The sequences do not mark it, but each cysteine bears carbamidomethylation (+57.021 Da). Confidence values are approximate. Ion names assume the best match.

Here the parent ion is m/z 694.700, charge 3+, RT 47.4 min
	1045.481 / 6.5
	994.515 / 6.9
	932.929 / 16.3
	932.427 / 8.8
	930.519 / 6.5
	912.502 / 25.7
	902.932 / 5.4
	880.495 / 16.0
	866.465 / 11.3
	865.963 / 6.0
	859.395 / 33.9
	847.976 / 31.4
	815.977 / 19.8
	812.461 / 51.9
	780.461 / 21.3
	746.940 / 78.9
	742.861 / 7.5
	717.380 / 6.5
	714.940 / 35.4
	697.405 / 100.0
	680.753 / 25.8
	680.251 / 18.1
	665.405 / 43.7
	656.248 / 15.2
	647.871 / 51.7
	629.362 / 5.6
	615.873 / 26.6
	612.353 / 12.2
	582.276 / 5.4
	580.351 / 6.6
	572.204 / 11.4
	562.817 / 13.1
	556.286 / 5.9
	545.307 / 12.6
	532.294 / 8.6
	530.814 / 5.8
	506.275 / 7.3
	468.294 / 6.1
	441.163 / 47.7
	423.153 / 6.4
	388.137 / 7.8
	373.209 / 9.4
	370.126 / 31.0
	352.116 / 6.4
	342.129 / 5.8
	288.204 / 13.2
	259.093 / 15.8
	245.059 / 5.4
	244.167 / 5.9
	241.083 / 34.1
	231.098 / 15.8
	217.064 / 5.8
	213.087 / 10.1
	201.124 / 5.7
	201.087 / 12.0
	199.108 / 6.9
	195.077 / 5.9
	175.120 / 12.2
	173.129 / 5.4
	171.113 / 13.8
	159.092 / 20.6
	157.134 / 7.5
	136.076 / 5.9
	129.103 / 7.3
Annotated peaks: y1 +R = 175.120 | y2 +L = 288.204 | y4 +PM(ox) = 532.294 | y8^2 = 506.275 | y9^2 +I = 562.817 | y10^2 +V = 612.353 | y11^2 +A = 647.871 | y12^2 +V = 697.405 | y13^2 +V = 746.940 | y14^2 +M = 812.461 | y15^2 +A = 847.976 | y16^2 +E = 912.502 | b2 +EE = 259.093 | b3 +E = 388.137 | b8 = 859.395 | y4-CH4SO = 468.294 | y8-NH3 = 994.515 | y10-CH4SO^2 = 580.351 | y11-CH4SO^2 = 615.873 | y12-CH4SO^2 = 665.405 | y13-CH4SO^2 = 714.940 | y14-CH4SO^2 = 780.461 | y15-CH4SO^2 = 815.977 | y16-CH4SO^2 = 880.495 | b2-H2O = 241.083 | b3-H2O = 370.126 | b4-H2O = 441.163 | b5-H2O = 572.204 | a2 = 231.098 | int VA = 171.113 | int EA = 201.087
Proposed sequence: EEEAMVVAVIPRPEPM(ox)LR [0.99]
Calculated monoisotopic mass: 2081.0649 Da; From protein: Spindlin interactor and repressor of chromatin-binding protein (SPINDOC, Q9BUA3); Neutral mass: 2081.078 Da

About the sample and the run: The sample is from Homo sapiens. The experiment used HCD for fragmentation.